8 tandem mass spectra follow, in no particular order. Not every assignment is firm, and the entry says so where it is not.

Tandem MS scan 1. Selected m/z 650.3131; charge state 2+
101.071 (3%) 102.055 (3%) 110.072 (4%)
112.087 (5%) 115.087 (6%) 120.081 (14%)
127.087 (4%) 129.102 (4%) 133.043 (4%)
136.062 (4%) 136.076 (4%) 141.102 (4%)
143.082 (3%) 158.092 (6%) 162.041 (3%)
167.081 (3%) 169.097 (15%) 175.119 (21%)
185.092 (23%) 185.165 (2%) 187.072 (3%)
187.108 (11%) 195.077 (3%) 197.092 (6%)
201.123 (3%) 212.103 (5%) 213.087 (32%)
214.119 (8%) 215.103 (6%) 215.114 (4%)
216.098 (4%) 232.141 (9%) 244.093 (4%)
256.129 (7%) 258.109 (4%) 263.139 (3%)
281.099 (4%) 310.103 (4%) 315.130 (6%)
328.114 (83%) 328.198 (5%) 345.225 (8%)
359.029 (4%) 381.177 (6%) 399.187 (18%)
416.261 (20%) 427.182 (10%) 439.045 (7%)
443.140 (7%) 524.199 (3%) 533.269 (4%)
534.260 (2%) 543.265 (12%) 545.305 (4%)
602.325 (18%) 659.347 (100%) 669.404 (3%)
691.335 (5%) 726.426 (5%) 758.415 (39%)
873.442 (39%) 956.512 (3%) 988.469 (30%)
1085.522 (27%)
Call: VN(+0.98)PDDVGGEALGR
Confidence: very high, 98%
Modifications: deamidation on N2 | Precursor mass error: +1.1 ppm | Backbone bonds with an ion: 11 of 12
Identified fragments:
y1	175.119
y2	232.141
y3	345.225
y4	416.261
y5	545.305
y6	602.325
y7	659.347
y8	758.415
y9	873.442
y10	988.469
y11	1085.522
y11^2	543.265
b2	215.103
b4	427.182
y1-NH3	158.092
y2-NH3	215.114
y3-NH3	328.198
y11-H2O^2	534.260
b2-H2O	197.092
b5-H2O	524.199
a2	187.108
a4	399.187
internal-N(+0.98)P-CO	185.092
internal-GE	187.072
internal-N(+0.98)P	213.087
internal-VGG	214.119
internal-GGE	244.093
internal-GEA	258.109
internal-GGEA	315.130
internal-N(+0.98)PD	328.114
internal-N(+0.98)PDD	443.140
imm(E)	102.055
imm(R-NH3)	112.087

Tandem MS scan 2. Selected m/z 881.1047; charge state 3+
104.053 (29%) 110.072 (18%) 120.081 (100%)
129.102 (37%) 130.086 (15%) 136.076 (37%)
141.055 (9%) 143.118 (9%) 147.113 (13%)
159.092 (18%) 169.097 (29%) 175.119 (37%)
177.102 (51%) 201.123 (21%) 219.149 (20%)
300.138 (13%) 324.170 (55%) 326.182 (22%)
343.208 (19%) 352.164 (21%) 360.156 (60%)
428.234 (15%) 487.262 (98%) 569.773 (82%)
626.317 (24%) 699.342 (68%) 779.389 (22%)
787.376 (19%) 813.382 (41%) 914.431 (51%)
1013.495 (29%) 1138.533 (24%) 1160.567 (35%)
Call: (+57.02)-FFKPAMPFDLMVFVTNPDGSPAR
Confidence: moderate, 70%
Identified fragments:
y1	175.119
y3	343.208
y5	487.262
y7	699.342
y8	813.382
y9	914.431
y10	1013.495
y11	1160.567
b2	352.164
b6	779.389
b9	1138.533
b9^2	569.773
b10^2	626.317
y3-NH3	326.182
a1	177.102
a2	324.170
internal-PA	169.097
internal-VT	201.123
internal-PAM	300.138
internal-PFD	360.156
internal-KPAM	428.234
imm(M)	104.053
imm(F)	120.081

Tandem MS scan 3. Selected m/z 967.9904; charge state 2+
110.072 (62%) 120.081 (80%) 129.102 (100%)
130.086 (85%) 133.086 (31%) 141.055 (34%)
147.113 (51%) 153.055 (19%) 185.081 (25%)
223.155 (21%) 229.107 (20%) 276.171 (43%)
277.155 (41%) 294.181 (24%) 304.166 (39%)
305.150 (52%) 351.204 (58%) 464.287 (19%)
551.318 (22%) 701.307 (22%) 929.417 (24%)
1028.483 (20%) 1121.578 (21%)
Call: (+42.01)-VFM(+15.99)QHIDVLENSLGFK
Confidence: moderate, 80%
Identified fragments:
y1	147.113
y2	294.181
y3	351.204
y4	464.287
y5	551.318
y10	1121.578
b5	701.307
b7	929.417
b8	1028.483
y1-H2O	129.102
y1-NH3	130.086
y2-H2O	276.171
y2-NH3	277.155
imm(H)	110.072
imm(F)	120.081

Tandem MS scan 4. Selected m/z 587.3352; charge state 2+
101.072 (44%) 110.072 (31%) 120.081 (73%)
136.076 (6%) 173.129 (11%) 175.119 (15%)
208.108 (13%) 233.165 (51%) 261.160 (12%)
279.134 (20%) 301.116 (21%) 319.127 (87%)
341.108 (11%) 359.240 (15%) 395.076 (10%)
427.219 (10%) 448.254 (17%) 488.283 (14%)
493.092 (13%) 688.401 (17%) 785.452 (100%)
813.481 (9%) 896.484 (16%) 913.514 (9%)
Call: LFQPSIQ(+0.98)LAR
Confidence: very high, 99%
Modifications: deamidation on Q7 | Precursor mass error: +0.4 ppm | Backbone bonds with an ion: 6 of 9 | Source protein: Glutathione hydrolase 1 proenzyme (Ggt1, P07314)
Identified fragments:
y1	175.119
y3	359.240
y4	488.283
y6	688.401
y7	785.452
y8	913.514
b2	261.160
y8-NH3	896.484
y8-H2O^2	448.254
a2	233.165
internal-PSIQ(+0.98)	427.219
imm(Q)	101.072
imm(F)	120.081

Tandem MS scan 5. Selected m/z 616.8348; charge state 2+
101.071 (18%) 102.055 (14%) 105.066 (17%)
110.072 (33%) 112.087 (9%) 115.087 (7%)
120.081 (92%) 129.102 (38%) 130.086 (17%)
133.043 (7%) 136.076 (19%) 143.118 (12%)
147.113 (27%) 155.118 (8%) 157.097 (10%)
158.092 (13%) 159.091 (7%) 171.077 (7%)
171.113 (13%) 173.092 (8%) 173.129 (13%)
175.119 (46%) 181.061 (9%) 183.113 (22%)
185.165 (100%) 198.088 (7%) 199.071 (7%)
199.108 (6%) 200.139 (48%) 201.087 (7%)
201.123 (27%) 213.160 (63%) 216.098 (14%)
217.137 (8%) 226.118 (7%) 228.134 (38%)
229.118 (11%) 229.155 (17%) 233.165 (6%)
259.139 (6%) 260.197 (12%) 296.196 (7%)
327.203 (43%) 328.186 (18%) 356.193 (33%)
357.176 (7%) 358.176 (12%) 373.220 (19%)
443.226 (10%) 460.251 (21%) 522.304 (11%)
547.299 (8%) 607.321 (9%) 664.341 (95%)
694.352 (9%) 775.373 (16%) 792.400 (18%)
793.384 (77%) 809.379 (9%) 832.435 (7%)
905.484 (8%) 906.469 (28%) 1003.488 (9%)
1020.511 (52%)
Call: VLNIQ(+0.98)GFSPTR
Confidence: high, 95%
Competing matches: VLN(+0.98)IQGFSPTR [very low, 5%]
Modifications: deamidation on Q5 | Precursor mass error: -0.8 ppm | Backbone bonds with an ion: 8 of 10 | Source protein: Alpha-1B-glycoprotein (A1bg, Q9EPH1)
Identified fragments (best match):
y1	175.119
y3	373.220
y4	460.251
y5	607.321
y6	664.341
y7	793.384
y8	906.469
y9	1020.511
b2	213.160
b3	327.203
y1-NH3	158.092
y2-NH3	259.139
y3-NH3	356.193
y4-NH3	443.226
y7-H2O	775.373
y9-NH3	1003.488
a2	185.165
internal-PT-CO	171.113
internal-PT	199.108
internal-LN-CO	200.139
internal-LN	228.134
internal-NIQ(+0.98)	357.176
imm(R-NH3)	112.087
imm(F)	120.081

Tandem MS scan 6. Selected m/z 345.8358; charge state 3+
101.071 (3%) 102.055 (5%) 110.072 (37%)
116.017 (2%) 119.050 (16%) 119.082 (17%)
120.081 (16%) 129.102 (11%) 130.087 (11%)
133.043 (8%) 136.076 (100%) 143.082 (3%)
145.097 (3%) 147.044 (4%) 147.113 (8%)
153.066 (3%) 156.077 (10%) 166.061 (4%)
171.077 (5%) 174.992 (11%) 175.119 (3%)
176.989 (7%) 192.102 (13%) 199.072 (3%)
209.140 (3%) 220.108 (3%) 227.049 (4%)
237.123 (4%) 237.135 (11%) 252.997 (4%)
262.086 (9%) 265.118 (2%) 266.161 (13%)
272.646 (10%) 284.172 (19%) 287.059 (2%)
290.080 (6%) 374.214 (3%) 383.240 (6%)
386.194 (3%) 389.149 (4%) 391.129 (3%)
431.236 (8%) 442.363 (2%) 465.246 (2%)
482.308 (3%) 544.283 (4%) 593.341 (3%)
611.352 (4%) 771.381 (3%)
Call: YTC(+57.02)EVVHK
Confidence: very high, 99%
Modifications: carbamidomethylation on C3 | Precursor mass error: +0.1 ppm | Backbone bonds with an ion: 6 of 7
Identified fragments:
y1	147.113
y2	284.172
y3	383.240
y4	482.308
y5	611.352
y6	771.381
y6^2	386.194
b2	265.118
y1-H2O	129.102
y1-NH3	130.087
y2-H2O	266.161
y5-H2O	593.341
a2	237.123
internal-VH-CO	209.140
internal-VH	237.135
internal-TC(+57.02)	262.086
internal-C(+57.02)E	290.080
internal-C(+57.02)EV	389.149
internal-TC(+57.02)E	391.129
internal-EVVH	465.246
imm(E)	102.055
imm(H)	110.072
imm(C(cam))	133.043
imm(Y)	136.076

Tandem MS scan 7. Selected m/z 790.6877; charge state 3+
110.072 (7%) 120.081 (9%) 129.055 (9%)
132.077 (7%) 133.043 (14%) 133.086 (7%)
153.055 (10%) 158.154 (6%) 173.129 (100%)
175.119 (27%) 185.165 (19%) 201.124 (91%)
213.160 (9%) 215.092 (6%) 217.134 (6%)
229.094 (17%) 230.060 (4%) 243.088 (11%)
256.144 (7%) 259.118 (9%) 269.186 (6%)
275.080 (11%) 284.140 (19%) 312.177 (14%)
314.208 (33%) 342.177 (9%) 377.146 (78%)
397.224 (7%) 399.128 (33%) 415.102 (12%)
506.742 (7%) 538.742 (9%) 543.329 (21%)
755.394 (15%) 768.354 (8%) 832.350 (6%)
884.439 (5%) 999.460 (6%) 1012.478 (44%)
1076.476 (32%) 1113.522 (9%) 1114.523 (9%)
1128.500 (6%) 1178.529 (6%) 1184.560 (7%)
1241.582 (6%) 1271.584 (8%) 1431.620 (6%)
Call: SLIVSTNC(+57.02)C(+57.02)SATPFC(+57.02)NM(+15.99)VHR
Confidence: high, 90%
Modifications: carbamidomethylation on C8, carbamidomethylation on C9, carbamidomethylation on C15 and oxidation on M17 | Precursor mass error: +1.2 ppm | Backbone bonds with an ion: 6 of 19
Identified fragments:
y1	175.119
y2	312.177
y6	832.350
y8	1076.476
y8^2	538.742
b2	201.124
b3	314.208
y6-CH4SO	768.354
y8-CH4SO	1012.478
y8-CH4SO^2	506.742
y9-CH4SO	1113.522
y10-CH4SO	1184.560
y12-CH4SO	1431.620
a2	173.129
internal-IV-CO	185.165
internal-IV	213.160
internal-NC(+57.02)	275.080
imm(H)	110.072
imm(F)	120.081
imm(C(cam))	133.043
y9-CH4SO 13C	1114.523

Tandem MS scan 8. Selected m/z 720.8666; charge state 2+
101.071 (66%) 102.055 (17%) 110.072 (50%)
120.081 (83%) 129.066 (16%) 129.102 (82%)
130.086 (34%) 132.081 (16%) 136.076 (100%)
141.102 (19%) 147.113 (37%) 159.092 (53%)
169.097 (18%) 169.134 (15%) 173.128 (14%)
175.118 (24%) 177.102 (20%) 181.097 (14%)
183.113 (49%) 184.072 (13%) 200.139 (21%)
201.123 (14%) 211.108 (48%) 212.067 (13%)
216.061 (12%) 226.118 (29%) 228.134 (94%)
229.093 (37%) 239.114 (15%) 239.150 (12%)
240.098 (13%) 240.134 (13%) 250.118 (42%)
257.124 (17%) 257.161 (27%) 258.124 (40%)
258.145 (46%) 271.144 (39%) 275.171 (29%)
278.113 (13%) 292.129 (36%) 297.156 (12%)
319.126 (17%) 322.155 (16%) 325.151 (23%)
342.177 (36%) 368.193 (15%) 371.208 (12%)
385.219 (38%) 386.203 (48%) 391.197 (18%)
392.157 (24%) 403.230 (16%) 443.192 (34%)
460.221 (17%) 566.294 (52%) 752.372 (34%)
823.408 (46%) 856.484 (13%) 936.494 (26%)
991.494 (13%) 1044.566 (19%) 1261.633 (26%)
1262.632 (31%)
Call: INNYLAWYQQK
Confidence: very high, 99%
Modifications: none | Precursor mass error: -0.8 ppm | Backbone bonds with an ion: 9 of 10 | Source protein: Ig-like domain-containing protein (ENSRNOG00000069193, A0A8I5ZN60)
Identified fragments:
y1	147.113
y2	275.171
y3	403.230
y4	566.294
y5	752.372
y6	823.408
y7	936.494
b2	228.134
b3	342.177
y1-H2O	129.102
y1-NH3	130.086
y2-H2O	257.161
y2-NH3	258.145
y3-H2O	385.219
y3-NH3	386.203
b2-NH3	211.108
b3-NH3	325.151
a2	200.139
internal-LAW	371.208
internal-NYL	391.197
internal-NNY	392.157
imm(Q)	101.071
imm(Y)	136.076
imm(W)	159.092

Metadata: Sampled organism(s): Rattus norvegicus. The study defines the protein composition of scent marks deposited by female rats and compares it with voided urine and clitoral gland extracts to identify the tissue origin of scent proteins. Samples come from Brown Norway and Wistar Han laboratory females and from wild-caught females, and were analysed by label-free quantitative proteomics. Digestion protease: trypsin.